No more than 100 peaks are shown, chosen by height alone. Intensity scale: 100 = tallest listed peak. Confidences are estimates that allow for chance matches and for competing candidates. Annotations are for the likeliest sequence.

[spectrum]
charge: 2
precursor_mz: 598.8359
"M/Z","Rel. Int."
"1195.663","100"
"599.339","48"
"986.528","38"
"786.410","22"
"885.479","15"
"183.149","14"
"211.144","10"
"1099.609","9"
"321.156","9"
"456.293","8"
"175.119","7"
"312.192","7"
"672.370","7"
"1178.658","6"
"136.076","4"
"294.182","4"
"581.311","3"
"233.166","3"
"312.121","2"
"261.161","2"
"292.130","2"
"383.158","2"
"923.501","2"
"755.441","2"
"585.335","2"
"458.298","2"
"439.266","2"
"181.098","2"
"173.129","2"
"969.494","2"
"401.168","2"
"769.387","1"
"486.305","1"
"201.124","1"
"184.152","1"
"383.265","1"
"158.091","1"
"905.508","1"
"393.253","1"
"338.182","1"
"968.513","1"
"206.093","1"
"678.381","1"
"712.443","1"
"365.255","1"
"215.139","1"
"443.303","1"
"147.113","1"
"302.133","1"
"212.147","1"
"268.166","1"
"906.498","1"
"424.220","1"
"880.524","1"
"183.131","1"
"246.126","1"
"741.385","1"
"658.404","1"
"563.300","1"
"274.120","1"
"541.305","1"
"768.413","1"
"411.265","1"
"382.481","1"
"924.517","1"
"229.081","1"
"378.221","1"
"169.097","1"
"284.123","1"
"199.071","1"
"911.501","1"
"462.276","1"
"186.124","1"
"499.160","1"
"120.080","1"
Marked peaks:
158.091: y1-NH3+
173.129: internal TV-CO
175.119: y1+
183.149: a2+
184.152: a2+ iso1
201.124: internal TV
211.144: b2+
212.147: b2+ iso1
215.139: internal LT
294.182: b3-H2O+
312.192: b3+
383.265: a4+
393.253: b4-H2O+
411.265: b4+
439.266: y4-NH3+
456.293: y4+
541.305: y10-H2O++
585.335: y5+
672.370: y6+
741.385: b7+
769.387: y7-NH3+
786.410: y7+
885.479: y8+
968.513: y9-H2O+
969.494: y9-NH3+
986.528: y9+
1099.609: y10+
Best hit: PLTVNSEPLAR
Match confidence: secure
Other contenders: -
Modified residues: none
Chemical formula: C52H89N15O17
Theoretical neutral mass: 1195.6561 Da
Matched intensity: 43%
Backbone bonds with an ion: 8 of 10
Protein's organism: Trichoplusia ni
Neutral mass: 1195.657 Da

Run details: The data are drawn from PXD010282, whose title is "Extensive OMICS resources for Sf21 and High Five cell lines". Species in the dataset: Spodoptera frugiperda and Trichoplusia ni. Conditions of this sample: strain: High Five; material: cells; extract: tryptic peptides, high pH reversed-phase prefractionated; method: MaxQuant Andromeda peak list, HCD FTMS. The sample was digested using trypsin. Multiply charged fragments may be listed at their singly charged m/z, since the data were charge-deconvoluted.